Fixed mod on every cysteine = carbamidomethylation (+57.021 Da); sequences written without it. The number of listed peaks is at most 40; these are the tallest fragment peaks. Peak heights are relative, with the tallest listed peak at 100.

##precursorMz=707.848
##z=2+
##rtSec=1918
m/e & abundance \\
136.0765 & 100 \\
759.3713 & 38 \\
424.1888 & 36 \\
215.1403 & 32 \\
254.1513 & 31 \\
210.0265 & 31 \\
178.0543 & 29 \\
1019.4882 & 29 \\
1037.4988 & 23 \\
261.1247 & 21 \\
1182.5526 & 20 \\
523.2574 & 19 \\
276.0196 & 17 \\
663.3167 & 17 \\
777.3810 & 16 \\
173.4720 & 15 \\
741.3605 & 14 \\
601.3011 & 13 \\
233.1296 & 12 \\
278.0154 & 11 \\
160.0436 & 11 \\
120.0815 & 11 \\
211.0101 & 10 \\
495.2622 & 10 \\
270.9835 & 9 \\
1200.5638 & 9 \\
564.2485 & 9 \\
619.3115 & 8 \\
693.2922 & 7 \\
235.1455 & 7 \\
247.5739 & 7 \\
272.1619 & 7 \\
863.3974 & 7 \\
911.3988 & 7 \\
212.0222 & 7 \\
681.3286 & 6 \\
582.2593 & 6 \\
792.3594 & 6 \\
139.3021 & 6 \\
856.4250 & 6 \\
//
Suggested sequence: GTLFAEGTPYYVP
Estimated probability: 90%
Alternatives: nothing close
Elemental formula: C68H95N13O20
Taxon: Kuenenia stuttgartiensis
Termini: one end was not made by the enzyme
Ions assigned: 120.0815 (imm(F)), 136.0765 (imm(Y)), 215.1403 (y2), 233.1296 (internal PY-CO), 254.1513 (b3-H2O), 261.1247 (internal PY), 272.1619 (b3), 424.1888 (internal PYY), 523.2574 (y4-H2O), 601.3011 (b6-H2O), 619.3115 (b6), 759.3713 (b8-H2O), 777.3810 (b8), 856.4250 (b9-H2O), 1019.4882 (b10-H2O), 1037.4988 (b10), 1182.5526 (b11-H2O), 1200.5638 (b11)

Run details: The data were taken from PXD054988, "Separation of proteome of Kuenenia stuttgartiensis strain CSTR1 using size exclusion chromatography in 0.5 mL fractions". Sample organism: Candidatus Kuenenia stuttgartensis. Conditions of this sample: run type: fraction series; strain: CSTR1; material: cell extract; extract: size exclusion fraction F17 (0.5 mL); fraction: F17. Proteins were proteolysed with trypsin. The instrument was Orbitrap Fusion, and the fragmentation method was HCD.